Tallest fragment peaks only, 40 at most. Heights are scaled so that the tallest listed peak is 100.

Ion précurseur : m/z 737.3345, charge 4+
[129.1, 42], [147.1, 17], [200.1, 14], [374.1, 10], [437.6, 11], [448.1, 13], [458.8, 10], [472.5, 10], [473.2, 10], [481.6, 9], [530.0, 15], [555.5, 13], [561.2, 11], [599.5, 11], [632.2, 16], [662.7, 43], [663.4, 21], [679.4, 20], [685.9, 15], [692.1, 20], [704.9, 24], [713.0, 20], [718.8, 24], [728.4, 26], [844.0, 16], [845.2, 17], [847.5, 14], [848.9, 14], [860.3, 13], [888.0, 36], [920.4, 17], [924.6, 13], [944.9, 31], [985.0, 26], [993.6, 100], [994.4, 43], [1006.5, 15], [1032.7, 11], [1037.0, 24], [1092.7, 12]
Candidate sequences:
* DTKDTANQSPDSTEVAEERAHTDTAEK (fairly high, 90%)
PTMs: none; Elemental formula: C117H188N36O53; Theoretical neutral mass: 2945.3122 Da; Precursor error: -1.1 ppm; Intensity explained: 44%; Backbone bonds with an ion: 9 of 26
Interpreted peaks: y1 +K (147.1), y4 +TAE (448.1), y12^2+ (679.4), y15^2+ +TEV (844.0), y17^2+ +DS (944.9), y18^2+ +P (993.6), y18^3+ (662.7), y19^2+ +S (1037.0), b5 (561.2), b6 +A (632.2), b8^2+ +NQ (437.6), b9^2+ +S (481.6), b10^2+ +P (530.0), y1-H2O (129.1)

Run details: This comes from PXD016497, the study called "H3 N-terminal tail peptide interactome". Species: Xenopus laevis. The sample: material: egg extract; extract: biotinylated H3.3 N-terminal tail peptide pull-down, streptavidin beads. The peptides result from digestion with trypsin. Instrument = Orbitrap Fusion; fragmentation = HCD. Fragment tolerance: 0.5 m/z.